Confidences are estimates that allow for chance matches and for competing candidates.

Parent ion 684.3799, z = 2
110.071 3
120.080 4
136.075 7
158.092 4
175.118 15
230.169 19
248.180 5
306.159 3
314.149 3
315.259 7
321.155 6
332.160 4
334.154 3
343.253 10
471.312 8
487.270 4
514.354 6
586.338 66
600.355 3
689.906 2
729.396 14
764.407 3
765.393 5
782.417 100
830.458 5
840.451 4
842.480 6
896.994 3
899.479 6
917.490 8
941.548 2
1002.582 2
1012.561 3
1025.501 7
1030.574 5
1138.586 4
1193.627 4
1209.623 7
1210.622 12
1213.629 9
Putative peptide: [TMT6plex]-LQDPFSLYR (99%)
Formula: C61[13C]4H99N14[15N]O17
Calculated mass: 1366.7448 Da
Explained intensity: 77%
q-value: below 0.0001
From protein: Succinate dehydrogenase [ubiquinone] iron-sulfur subunit, mitochondrial (SDHB, A0ABI7ZAK4)
Residues: 235-243
Organism: Felis catus
Observed mass: 1366.745 Da
What each peak is: 120.080 is imm. F, 136.075 is imm. Y, 158.092 is y1-NH3, 175.118 is y1, 230.169 is whole tag, 314.149 is PFS-H2O internal, 315.259 is a1, 321.155 is y2-NH3, 332.160 is PFS internal, 343.253 is b1, 471.312 is b2, 586.338 is b3, 764.407 is y6-H2O, 765.393 is y6-NH3, 782.417 is y6, 830.458 is b5, 899.479 is b6-H2O, 917.490 is b6, 1002.582 is a7, 1012.561 is b7-H2O, 1025.501 is y8, 1030.574 is b7, 1193.627 is b8

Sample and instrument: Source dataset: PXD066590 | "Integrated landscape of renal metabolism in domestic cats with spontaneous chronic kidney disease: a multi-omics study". The sample was taken from Felis catus. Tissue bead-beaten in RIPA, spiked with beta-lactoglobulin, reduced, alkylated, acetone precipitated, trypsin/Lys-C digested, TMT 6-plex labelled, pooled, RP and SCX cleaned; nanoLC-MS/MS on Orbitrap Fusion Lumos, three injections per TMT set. Conditions of this sample: material: kidney cortex. The digesting enzyme was trypsin. MS/MS acquired on Orbitrap Fusion Lumos.